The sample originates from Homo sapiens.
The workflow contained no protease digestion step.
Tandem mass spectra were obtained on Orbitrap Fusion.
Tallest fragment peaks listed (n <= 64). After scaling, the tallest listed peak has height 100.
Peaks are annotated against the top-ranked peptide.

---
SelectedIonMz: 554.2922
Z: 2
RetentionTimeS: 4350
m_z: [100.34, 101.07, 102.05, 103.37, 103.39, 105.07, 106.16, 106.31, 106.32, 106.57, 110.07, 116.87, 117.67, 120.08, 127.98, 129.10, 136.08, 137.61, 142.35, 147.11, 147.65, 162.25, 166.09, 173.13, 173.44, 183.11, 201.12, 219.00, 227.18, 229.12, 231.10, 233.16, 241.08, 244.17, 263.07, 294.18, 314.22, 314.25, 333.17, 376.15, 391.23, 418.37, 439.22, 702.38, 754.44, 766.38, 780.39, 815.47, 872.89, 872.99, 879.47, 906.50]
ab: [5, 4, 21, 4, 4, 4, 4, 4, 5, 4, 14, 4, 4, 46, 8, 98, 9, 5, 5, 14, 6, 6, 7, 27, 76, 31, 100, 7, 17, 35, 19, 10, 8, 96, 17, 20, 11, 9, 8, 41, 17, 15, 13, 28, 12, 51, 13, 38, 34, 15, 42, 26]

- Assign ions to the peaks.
  a1 102.05
F immonium 120.08
y1-H2O 129.10
y1 147.11
a2 201.12
b2 229.12
y2 244.17
internal LDM(+15.99) 376.15
y3 391.23
b4-H2O 439.22
y6-CH4SO 702.38
y6 766.38
y7-CH4SO 815.47
y7 879.47

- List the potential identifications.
  #1 EVLDM(+15.99)LFPK 0.99

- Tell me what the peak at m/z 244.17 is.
  Peak m/z 244.17 -> y2: the last 2 residues (PK), charge 1+.

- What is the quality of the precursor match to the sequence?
  The error is +1.5 ppm relative to the theoretical m/z of 554.2914.

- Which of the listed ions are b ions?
  b2.

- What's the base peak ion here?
  Assignment for m/z 201.12: a2, i.e. the first 2 residues (EV), charge 1+, minus CO.